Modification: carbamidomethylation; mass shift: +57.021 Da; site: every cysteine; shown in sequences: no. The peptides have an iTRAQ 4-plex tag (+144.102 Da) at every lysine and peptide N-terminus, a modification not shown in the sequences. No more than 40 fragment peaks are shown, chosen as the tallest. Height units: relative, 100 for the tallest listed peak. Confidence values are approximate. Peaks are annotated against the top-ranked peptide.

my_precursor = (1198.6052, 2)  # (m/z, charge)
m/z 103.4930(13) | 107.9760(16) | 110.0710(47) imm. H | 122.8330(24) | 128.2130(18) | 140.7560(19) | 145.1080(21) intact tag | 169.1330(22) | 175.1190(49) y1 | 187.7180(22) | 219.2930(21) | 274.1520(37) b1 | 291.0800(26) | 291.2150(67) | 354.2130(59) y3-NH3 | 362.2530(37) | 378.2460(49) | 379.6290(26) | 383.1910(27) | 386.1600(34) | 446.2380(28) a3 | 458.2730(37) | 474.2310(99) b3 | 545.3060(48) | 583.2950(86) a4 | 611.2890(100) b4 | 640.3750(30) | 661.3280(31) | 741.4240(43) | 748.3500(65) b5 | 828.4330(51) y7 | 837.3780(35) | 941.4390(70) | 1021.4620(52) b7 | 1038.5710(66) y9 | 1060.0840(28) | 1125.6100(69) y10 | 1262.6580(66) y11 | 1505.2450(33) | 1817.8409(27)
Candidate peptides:
#1 EAEHHCLLHSPIPVTCPVR (0.99)
Modified residues: only the fixed ones | From protein: Palmitoyl-protein thioesterase ABHD10, mitochondrial (Abhd10, Q6PE15) | Taxon: Mus musculus | Order taken from the database: A2-E3, C6-L7, P11-I12, P13-V18

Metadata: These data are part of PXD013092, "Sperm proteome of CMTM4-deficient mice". Species of origin: Mus musculus. Enzyme used for proteolysis: trypsin. Which instrument? Q Exactive.